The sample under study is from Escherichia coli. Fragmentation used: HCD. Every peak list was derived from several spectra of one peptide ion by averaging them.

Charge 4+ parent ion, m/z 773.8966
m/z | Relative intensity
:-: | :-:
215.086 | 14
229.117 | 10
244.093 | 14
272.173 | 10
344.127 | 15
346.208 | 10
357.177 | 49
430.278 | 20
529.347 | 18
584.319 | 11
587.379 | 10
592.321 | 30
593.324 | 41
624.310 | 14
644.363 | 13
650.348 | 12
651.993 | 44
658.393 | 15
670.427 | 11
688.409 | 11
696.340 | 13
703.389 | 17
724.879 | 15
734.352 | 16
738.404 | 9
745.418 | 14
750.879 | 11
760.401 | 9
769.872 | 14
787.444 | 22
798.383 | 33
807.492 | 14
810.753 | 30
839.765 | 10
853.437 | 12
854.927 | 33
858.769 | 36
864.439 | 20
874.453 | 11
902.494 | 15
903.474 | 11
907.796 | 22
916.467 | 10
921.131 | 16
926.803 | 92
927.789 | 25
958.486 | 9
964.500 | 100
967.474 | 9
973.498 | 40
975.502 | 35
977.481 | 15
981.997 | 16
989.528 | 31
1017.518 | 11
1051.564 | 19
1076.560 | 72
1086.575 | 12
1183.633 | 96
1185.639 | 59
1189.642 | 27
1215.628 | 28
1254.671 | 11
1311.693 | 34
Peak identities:
  430.278 y4
  529.347 y5
  658.393 y6
  916.467 y8
  973.498 y9
  1086.575 y10
  1183.633 y11
  592.321 y11²⁺
  1254.671 y12
  1311.693 y13
  724.879 y14²⁺
  760.401 y15²⁺
Candidates, best first:
* TVIGFGSPNKAGK(cm)EEAHGAPLGEEEVALAR (probable, 90%)
Chemical formula: C134H214N38O46
Protein: Transketolase 2 (tktB, P33570)
Residues: 244-273